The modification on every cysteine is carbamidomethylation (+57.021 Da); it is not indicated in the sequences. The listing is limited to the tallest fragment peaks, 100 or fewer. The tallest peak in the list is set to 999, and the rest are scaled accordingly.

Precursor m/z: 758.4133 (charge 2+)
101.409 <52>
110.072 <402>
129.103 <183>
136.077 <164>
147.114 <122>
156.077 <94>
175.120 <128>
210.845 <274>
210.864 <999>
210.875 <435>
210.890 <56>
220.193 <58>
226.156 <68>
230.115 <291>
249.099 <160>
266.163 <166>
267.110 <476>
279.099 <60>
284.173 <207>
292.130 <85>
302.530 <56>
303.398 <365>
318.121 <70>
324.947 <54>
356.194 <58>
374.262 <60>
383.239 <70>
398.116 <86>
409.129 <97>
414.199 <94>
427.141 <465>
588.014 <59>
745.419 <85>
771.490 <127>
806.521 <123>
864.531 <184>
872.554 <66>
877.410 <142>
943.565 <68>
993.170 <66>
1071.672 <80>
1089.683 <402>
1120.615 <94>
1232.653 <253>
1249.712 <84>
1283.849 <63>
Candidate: EHCPKPVITAVHK (confidence 99%)
Calculated mass: 1514.8028 Da | Error: +6.1 ppm | Explained intensity: 43% | Backbone bonds with an ion: 6 of 12 | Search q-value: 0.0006 | From protein: Delta(3,5)-Delta(2,4)-dienoyl-CoA isomerase, mitochondrial (Dmel\CG9577, Q9W5W8) | Location: 143-155 | Organism: Drosophila melanogaster | Cleavage: one end was not made by the enzyme | Order not fixed by the main ion series: E1-H2, P4-K5, P6-A10
Peaks accounted for: immonium H = 110.072, y1-H2O = 129.103, y1 = 147.114, b2-H2O = 249.099, y2-H2O = 266.163, b2 = 267.110, y2 = 284.173, y3 = 383.239, b3-H2O = 409.129, b3 = 427.141, y8 = 864.531, y10-H2O = 1071.672, y10 = 1089.683, b11 = 1232.653, y11 = 1249.712

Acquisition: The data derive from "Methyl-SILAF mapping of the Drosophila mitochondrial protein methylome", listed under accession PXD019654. The specimen is from Drosophila melanogaster. Digested with trypsin. Precursors were fragmented using HCD.